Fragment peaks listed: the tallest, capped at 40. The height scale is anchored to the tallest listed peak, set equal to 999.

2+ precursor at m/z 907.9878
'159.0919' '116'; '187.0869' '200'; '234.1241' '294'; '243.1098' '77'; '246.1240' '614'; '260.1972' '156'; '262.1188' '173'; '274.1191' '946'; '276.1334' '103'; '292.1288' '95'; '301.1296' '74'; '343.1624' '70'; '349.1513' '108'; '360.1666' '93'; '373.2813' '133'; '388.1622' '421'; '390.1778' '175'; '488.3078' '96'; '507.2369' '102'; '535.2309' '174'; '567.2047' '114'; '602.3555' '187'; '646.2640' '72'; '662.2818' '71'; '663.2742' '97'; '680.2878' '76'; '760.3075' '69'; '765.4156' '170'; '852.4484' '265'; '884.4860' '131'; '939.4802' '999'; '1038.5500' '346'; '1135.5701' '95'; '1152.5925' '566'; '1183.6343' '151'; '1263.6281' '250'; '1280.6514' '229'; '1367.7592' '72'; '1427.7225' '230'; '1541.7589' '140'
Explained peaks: 884.49 -> y8; 1183.63 -> y11 +GEI; 1367.76 -> y13 +AI; 292.13 -> b2 +YQ; 349.15 -> b3 +G; 274.12 -> b2-H2O
Candidates:
- YQGVAIGEIGPLNINEK (highly likely, 90%)
Modified residues: none | Monoisotopic mass: 1813.9574 Da | Mass error: +2.0 ppm | Explained intensity: 18% | Backbone bonds with an ion: 5 of 16 | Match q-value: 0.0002

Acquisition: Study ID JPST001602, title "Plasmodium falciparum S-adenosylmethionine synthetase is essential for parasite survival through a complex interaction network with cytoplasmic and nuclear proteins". The study characterises S-adenosylmethionine synthetase (PfSAMS) of Plasmodium falciparum with a conditional knockdown and proximity-dependent biotin identification (BioID). Parasite lines expressing PfSAMS fused to GFP-BirA were biotin-labelled, and biotinylated proteins from schizonts or gametocytes were enriched on streptavidin and compared with controls to define the PfSAMS interaction network. Conditions of this sample: organism: Plasmodium falciparum; strain: NF54; extract: streptavidin pull-down of biotinylated proteins; method: nanoLC-MS/MS Orbitrap Exploris 480 DDA positive mode. The protein sample was treated with trypsin for digestion. Note that fragmentation was by HCD.